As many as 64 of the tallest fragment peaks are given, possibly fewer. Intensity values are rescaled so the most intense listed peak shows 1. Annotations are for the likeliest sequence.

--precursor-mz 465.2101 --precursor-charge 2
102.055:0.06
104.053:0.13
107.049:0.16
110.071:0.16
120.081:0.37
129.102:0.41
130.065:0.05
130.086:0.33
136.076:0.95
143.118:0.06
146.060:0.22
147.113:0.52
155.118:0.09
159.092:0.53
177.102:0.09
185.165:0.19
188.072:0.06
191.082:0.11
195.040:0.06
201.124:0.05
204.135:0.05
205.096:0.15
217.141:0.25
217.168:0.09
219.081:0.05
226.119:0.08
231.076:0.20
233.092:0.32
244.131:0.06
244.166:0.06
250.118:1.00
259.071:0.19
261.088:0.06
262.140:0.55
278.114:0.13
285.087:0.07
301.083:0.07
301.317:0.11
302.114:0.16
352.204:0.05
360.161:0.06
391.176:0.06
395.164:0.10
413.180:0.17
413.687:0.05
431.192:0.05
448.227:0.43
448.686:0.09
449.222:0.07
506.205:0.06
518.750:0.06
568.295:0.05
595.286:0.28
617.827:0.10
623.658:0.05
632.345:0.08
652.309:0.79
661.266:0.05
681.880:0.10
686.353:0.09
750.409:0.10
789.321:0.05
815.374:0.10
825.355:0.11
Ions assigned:
250.12: a2
136.08: immonium Y
652.31: y5
262.14: y2
159.09: immonium W
147.11: y1
129.10: y1-H2O
120.08: immonium F
130.09: y1-NH3
595.29: y4
302.11: internal-WD
205.10: internal-GF
278.11: b2
815.37: y6
177.10: internal-GF-CO
261.09: b2-NH3
391.18: internal-GFW
244.13: y2-H2O
506.21: internal-GFWD
431.19: y3-NH3
Best candidate: NYGFWDK, probability 99%
Formula: C45H56N10O12
Calculated mass: 928.4079 Da
Precursor mass error: -2.4 ppm
Intensity explained: 58%
Bond coverage: 5 of 6
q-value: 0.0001

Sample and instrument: Taxon: Mus musculus. Brain regions lysed in SDS; MED FASP digestion with LysC then trypsin without cysteine alkylation; LC-MS/MS on Q Exactive HF; MaxQuant analysis with total protein approach quantification. Experimental condition: strain: C57BL/10J; extract: SDS lysate, MED FASP LysC and trypsin digest. Proteins were proteolysed with trypsin. Instrument: Q Exactive HF; fragmentation: HCD.